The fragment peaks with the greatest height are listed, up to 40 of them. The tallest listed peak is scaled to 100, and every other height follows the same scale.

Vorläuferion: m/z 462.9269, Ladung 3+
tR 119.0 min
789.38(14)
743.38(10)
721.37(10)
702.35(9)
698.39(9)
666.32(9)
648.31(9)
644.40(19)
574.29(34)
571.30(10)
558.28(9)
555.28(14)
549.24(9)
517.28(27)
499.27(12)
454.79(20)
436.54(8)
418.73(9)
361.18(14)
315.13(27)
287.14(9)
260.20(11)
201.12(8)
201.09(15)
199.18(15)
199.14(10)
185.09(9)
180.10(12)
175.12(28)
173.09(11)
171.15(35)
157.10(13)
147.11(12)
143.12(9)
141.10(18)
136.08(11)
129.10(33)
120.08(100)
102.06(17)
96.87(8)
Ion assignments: y1 = 147.11; y2 = 260.20; y6 = 644.40; b4 = 517.28; b6 = 743.38; y1-H2O = 129.10; b2-H2O^2 = 141.10; b4-H2O = 499.27; imm. E = 102.06
Call: K(cam)LMSPEAEAILK (speculative, 10%); (cam)-KLMSPEAEAILK (speculative, 10%); KLM(cam)SPEAEAILK (speculative, 10%)
Too few site-determining ions to place the modification firmly.

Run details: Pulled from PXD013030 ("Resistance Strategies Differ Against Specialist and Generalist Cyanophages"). Conditions of this sample: organism: Synechococcus; treatment: cyanophage infection. Digest: trypsin. Fragment spectra were generated by HCD and measured on Q Exactive.